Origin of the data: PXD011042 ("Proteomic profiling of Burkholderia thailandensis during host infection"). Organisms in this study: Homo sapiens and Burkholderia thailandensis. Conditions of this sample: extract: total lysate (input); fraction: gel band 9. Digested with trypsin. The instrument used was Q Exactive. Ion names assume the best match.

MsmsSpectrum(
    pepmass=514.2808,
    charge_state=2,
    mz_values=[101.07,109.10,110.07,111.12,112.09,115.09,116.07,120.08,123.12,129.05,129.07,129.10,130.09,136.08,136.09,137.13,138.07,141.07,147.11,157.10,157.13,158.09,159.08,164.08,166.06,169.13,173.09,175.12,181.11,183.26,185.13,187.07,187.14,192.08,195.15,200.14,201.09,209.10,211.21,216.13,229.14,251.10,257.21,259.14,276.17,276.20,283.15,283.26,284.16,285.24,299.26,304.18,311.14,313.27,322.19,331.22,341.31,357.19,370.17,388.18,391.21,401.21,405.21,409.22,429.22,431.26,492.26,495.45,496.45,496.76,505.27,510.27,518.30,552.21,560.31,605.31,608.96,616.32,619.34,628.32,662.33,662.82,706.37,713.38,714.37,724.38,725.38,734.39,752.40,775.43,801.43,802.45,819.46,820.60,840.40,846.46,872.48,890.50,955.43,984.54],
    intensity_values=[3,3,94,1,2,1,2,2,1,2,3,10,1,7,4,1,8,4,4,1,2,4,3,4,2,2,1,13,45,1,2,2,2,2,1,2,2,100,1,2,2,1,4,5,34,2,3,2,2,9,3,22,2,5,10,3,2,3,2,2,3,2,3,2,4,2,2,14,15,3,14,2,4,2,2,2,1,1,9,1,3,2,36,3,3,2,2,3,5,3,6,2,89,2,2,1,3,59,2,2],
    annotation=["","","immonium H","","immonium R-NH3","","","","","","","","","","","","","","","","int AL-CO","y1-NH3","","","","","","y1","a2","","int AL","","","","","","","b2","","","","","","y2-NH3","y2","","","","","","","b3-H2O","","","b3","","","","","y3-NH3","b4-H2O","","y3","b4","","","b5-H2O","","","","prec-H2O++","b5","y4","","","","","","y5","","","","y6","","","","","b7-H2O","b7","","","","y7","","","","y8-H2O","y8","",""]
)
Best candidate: HALSTIETR
Probability correct: 99%
Modifications: none
Elemental formula: C43H74N14O15
Mass error: +1.2 ppm
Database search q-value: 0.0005
Source protein: Phenylacetic acid degradation protein paaN (C7S16_0023, A0AAW9D4Z8)
Residues: 15-23